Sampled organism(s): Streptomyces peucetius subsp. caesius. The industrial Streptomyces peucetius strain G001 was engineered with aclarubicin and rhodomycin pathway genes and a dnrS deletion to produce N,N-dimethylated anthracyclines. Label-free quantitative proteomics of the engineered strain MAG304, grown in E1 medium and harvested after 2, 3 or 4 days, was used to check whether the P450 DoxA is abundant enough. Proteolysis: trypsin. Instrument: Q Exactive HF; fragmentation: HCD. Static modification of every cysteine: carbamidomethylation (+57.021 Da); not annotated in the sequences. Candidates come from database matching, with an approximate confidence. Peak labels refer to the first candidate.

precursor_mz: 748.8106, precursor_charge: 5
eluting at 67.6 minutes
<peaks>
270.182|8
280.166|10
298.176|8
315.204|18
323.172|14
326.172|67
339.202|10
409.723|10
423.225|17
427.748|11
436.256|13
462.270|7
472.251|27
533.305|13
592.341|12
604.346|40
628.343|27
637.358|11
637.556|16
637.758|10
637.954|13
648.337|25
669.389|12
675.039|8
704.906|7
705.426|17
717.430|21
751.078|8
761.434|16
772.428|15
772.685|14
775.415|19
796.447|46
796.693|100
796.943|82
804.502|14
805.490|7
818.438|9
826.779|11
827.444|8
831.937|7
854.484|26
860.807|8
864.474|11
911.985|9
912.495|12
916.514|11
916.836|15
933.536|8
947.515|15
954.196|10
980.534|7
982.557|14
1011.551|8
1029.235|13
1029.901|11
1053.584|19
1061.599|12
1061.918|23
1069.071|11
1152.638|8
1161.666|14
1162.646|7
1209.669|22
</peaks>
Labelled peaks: {"PDL internal": 326.172, "y6": 604.346, "y8": 854.484, "PDLPPQ internal": 648.337, "y12": 1209.669, "y7": 717.430, "y10": 1053.584, "y3": 315.204, "PDLP internal": 423.225, "y15 2+": 761.434, "y19 2+": 947.515, "PPQ internal": 323.172, "y9": 982.557, "y30 3+": 1029.235, "y5": 533.305, "LPPQ internal": 436.256, "y31 3+": 1061.599, "y13 2+": 669.389, "PPQIGV internal": 592.341, "y27 3+": 916.514, "y21 2+": 1069.071, "y8 2+": 427.748, "y24 3+": 826.779, "y25 3+": 864.474, "PQI internal": 339.202, "y28 3+": 954.196, "y18 2+": 911.985, "y20 2+": 1011.551, "y3-NH3": 298.176, "y11": 1152.638, "IGV internal": 270.182, "y14 2+": 704.906, "y4": 462.270}
Possible identities:
1. TMPDLPPQIGVLVELDKADADLAKGVAQHIAAFAPK: 0.99
Share of listed intensity explained: 47%
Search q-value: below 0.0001
Precursor neutral mass: 3739.017 Da
Residues the ladder does not order: T1-L5, P7-Q8, G10-V11, V13-L15, D19-D21, A34-K36